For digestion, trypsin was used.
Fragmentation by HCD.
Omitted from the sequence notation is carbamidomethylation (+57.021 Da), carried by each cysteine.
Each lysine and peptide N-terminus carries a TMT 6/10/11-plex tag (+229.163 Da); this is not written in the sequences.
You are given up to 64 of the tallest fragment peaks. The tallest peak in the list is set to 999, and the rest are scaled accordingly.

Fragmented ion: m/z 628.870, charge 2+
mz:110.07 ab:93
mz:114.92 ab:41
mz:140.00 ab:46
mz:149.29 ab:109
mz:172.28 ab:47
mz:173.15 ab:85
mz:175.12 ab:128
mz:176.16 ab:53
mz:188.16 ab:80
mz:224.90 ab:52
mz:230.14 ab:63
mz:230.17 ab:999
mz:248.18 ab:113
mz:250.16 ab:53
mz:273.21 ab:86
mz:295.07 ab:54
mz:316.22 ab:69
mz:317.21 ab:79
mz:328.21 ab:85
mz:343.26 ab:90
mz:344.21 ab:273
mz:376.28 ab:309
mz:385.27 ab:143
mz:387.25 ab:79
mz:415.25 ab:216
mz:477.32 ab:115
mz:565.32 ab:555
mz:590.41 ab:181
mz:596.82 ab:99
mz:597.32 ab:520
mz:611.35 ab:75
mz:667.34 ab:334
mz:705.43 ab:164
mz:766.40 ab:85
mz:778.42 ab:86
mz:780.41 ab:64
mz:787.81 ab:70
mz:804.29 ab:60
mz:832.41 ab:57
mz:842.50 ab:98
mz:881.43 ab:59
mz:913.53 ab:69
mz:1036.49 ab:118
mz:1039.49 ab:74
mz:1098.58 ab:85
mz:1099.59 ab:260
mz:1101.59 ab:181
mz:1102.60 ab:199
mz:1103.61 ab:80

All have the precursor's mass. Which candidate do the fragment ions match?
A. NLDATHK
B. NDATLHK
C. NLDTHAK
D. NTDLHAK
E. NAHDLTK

The answer is NAHDLTK, option E. b and y ions matched in the spectrum: 3 for A, 3 for B, 3 for C, 3 for D and 9 for E.

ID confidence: very strong, 99%
Fragment ions: 376.28 y1; 477.32 y2; 590.41 y3; 705.43 y4; 842.50 y5; 913.53 y6; 344.21 b1; 415.25 b2; 667.34 b4; 316.22 a1; 387.25 a2; 110.07 imm. H; 230.17 intact tag